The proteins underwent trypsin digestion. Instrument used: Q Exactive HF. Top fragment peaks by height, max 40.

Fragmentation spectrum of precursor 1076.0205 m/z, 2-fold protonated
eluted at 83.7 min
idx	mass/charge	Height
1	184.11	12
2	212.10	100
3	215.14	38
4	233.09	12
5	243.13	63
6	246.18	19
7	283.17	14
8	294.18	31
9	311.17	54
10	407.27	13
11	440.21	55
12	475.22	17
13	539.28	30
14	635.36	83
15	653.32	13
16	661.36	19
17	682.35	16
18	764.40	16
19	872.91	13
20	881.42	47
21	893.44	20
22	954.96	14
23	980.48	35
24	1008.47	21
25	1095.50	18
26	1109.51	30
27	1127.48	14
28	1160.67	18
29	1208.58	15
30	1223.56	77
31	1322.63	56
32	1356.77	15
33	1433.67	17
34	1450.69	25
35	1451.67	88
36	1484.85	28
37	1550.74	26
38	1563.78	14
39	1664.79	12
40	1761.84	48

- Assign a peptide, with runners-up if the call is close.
  1) ELFPNVEVNTDEEPMLFK, 0.99

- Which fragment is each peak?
  184.11: PN-CO internal, 212.10: PN internal, 215.14: a2+, 243.13: b2+, 294.18: y2+, 311.17: PNV internal, 407.27: y3+, 440.21: PNVE internal, 539.28: PNVEV internal, 635.36: y5+, 653.32: PNVEVN internal, 682.35: b6-H2O+, 764.40: y6+, 872.91: y15-NH3++, 881.42: y15++, 893.44: y7+, 954.96: y16++, 1008.47: y8+, 1109.51: y9+, 1223.56: y10+, 1322.63: y11+, 1433.67: y12-H2O+, 1451.67: y12+, 1550.74: y13+, 1664.79: y14+, 1761.84: y15+